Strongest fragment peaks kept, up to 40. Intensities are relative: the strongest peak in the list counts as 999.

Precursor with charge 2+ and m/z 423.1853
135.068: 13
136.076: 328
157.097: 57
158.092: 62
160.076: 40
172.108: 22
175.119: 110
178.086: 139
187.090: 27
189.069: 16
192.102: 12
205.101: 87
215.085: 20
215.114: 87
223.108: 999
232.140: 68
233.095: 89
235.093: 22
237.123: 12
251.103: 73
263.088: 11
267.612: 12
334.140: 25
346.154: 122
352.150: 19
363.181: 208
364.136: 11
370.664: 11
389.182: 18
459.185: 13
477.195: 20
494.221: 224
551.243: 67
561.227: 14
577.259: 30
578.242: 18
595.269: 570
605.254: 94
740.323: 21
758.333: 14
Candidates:
* SYTMMGR, 99%
Matched intensity: 83%
Bonds covered: 6 of 6
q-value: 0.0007
Taxon: Homo sapiens
Precursor neutral mass: 844.356 Da
Residues the ladder does not order: none
Annotation:
  136.08 imm. Y
  158.09 y1-NH3
  175.12 y1
  189.07 MG internal
  215.11 y2-NH3
  223.11 a2
  232.14 y2
  233.10 b2-H2O
  235.09 MM-CO internal
  251.10 b2
  263.09 MM internal
  334.14 b3-H2O
  346.15 y3-NH3
  352.15 b3
  363.18 y3
  364.14 TMM internal
  370.66 y6-H2O^2+
  477.20 y4-NH3
  494.22 y4
  577.26 y5-H2O
  578.24 y5-NH3
  595.27 y5
  740.32 y6-H2O
  758.33 y6

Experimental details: Enzymatic digestion was performed using trypsin. Note that the instrument was Orbitrap Fusion.